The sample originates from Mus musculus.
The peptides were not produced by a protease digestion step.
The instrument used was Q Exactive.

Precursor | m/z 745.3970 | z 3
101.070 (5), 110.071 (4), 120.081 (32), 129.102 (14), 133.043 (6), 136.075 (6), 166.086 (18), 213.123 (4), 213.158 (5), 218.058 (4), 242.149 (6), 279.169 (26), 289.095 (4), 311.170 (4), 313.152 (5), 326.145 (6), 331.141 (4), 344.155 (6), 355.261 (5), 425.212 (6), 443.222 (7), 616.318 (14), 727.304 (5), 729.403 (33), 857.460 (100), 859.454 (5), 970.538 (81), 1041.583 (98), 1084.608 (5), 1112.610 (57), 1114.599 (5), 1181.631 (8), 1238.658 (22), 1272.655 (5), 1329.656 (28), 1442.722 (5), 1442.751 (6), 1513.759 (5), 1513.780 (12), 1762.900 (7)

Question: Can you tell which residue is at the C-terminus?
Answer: Phenylalanine, symbol F.

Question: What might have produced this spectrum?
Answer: (+42.01)-AFRQALQLAAC(+57.02)GLAGGSAAVLF, probability 0.99

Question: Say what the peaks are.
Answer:
y1: 166.086
y2: 279.169
b5: 616.318
b6: 729.403
b7: 857.460
b8: 970.538
b9: 1041.583
b10: 1112.610
b11: 1272.655
b12: 1329.656
b13: 1442.751
b14: 1513.780
internal VL: 213.158
internal C(+57.02)G: 218.058
internal LQ: 242.149
internal AC(+57.02)G: 289.095
internal C(+57.02)GL: 331.141
Q immonium: 101.070
F immonium: 120.081
C(cam) immonium: 133.043

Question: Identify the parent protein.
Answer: Serine/threonine-protein phosphatase PGAM5, mitochondrial (Pgam5, Q8BX10), residues 2 to 23.

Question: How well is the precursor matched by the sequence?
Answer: Since the calculated m/z is 745.3965, the error works out to +0.6 ppm.

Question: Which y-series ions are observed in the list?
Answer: y1 and y2.

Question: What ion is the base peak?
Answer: For m/z 857.460, the assignment is b7: the first 7 residues (AFRQALQ), charge 1+.